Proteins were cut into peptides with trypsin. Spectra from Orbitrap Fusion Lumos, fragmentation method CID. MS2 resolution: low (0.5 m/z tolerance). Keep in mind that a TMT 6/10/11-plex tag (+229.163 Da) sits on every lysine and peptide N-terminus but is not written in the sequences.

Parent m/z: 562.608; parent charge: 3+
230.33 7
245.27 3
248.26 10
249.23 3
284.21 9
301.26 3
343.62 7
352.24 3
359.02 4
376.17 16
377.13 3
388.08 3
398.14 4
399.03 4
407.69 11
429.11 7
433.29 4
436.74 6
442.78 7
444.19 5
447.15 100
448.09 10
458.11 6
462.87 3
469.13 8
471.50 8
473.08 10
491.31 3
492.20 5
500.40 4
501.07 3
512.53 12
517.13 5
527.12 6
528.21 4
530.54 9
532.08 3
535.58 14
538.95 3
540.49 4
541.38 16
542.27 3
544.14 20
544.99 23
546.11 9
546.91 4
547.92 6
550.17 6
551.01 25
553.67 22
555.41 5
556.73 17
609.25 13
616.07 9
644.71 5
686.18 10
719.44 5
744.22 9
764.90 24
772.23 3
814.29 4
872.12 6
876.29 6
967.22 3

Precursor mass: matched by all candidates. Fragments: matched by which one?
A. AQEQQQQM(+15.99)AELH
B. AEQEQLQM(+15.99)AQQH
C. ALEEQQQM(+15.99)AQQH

Which one? A, AQEQQQQM(+15.99)AELH.

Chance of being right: 99%
Peak assignments:
- 398.14: y3+
- 469.13: y4+
- 616.07: y5+
- 744.22: y6+
- 436.74: y7++
- 301.26: b1+
- 429.11: b2+
- 686.18: b4+
- 814.29: b5+
- 407.69: b5++
- 535.58: b7++
- 609.25: b8++
- 556.73: p-H2O+++